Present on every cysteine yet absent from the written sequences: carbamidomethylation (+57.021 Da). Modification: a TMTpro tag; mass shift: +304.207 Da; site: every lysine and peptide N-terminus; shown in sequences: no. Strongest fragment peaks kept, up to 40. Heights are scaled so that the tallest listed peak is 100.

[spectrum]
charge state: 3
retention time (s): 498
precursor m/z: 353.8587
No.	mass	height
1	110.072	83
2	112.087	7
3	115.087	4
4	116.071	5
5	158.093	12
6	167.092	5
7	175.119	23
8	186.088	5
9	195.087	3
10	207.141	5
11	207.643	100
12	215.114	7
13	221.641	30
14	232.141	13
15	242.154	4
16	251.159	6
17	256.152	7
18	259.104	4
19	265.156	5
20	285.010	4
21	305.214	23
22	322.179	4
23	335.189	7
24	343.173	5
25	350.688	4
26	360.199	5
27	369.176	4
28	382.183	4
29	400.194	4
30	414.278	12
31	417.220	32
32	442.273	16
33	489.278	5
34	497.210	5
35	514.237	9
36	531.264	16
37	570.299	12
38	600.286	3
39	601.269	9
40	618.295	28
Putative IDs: {"HSNGQGR": 0.99}
PTMs: only the fixed ones
Cleavages seen: 6 of 6
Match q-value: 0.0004
Peak annotations: 110.072 imm H, 417.220 y4, 221.641 b1^2, 618.295 y6, 305.214 cleaved tag, 175.119 y1, 531.264 y5, 442.273 b1, 232.141 y2, 414.278 a1, 158.093 y1-17, 601.269 y6-17, 514.237 y5-17, 112.087 imm R-17, 215.114 y2-17, 256.152 b2-18^2, 343.173 y3-17, 265.156 b2^2, 186.088 int. GQ, 360.199 y3, 350.688 b4^2, 322.179 b3^2, 259.104 int. SNG, 400.194 y4-17, 600.286 y6-18

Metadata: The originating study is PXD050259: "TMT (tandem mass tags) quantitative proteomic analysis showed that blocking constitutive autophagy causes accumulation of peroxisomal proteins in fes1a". The material is from Arabidopsis thaliana. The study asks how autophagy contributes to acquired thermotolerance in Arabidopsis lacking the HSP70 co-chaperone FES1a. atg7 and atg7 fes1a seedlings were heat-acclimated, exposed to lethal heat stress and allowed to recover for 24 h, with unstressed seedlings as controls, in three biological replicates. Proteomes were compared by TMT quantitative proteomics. Conditions of this sample: material: seedlings; medium: MS solid medium. Digestion: trypsin. Instrument = Q Exactive HF; fragmentation = HCD.